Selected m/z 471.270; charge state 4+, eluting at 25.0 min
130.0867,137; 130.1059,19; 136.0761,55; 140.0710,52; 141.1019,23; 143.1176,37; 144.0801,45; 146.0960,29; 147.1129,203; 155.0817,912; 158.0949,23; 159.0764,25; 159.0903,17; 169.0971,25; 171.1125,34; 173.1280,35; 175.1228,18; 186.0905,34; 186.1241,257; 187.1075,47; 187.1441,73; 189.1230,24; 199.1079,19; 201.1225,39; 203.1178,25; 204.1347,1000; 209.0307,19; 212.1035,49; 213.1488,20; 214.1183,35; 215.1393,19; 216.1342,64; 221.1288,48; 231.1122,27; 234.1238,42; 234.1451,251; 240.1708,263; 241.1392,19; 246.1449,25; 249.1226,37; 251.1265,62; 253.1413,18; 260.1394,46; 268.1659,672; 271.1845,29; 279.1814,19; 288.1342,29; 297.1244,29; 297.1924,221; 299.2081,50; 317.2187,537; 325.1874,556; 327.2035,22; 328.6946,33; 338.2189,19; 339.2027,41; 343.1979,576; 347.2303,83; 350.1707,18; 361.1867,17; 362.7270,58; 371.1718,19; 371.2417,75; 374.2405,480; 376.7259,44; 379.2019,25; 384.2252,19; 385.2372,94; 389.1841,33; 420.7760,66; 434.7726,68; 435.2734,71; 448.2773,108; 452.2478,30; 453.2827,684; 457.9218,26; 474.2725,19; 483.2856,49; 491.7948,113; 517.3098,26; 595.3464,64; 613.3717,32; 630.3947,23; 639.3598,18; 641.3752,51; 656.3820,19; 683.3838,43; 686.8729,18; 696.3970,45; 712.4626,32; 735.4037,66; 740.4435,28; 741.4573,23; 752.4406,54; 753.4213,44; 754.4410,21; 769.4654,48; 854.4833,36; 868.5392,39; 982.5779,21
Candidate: KGQRVSLVNFGTFTISK (99%)
Formula: C85H140N24O24
Theoretical neutral mass: 1881.0472 Da
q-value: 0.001
Protein: HU, DNA-binding transcriptional regulator, beta subunit (hupB, A0A0K2G735)
Protein positions: 38-54
Species: Nitrospira moscoviensis
Observed mass: 1881.051 Da
Ion assignments: {"130.0867": "y1-NH3", "147.1129": "y1", "169.0971": "b2-NH3", "186.1241": "b2", "216.1342": "y2-H2O", "234.1451": "y2", "328.6946": "b6²⁺", "347.2303": "y3", "376.7259": "b7-NH3²⁺", "385.2372": "b7²⁺", "434.7726": "b8²⁺", "435.2734": "b8²⁺ M+1", "448.2773": "y4", "483.2856": "b9-NH3²⁺", "491.7948": "b9²⁺", "595.3464": "y5", "639.3598": "b6-NH3", "656.3820": "b6", "696.3970": "y6", "735.4037": "y7-H2O", "752.4406": "b7-NH3", "753.4213": "y7", "769.4654": "b7", "868.5392": "b8", "982.5779": "b9"}

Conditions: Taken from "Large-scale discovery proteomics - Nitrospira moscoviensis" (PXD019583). The sample was prepared from Nitrospira moscoviensis. The sample: strain: M-1; genome: NZ_CP011801.1; material: cells; medium: NOB mineral salts medium with nitrite; setting: membrane bioreactor, steady state; extract: membrane protein fraction (DDM solubilised). Peptides were produced with trypsin as the protease. MS used: Q Exactive.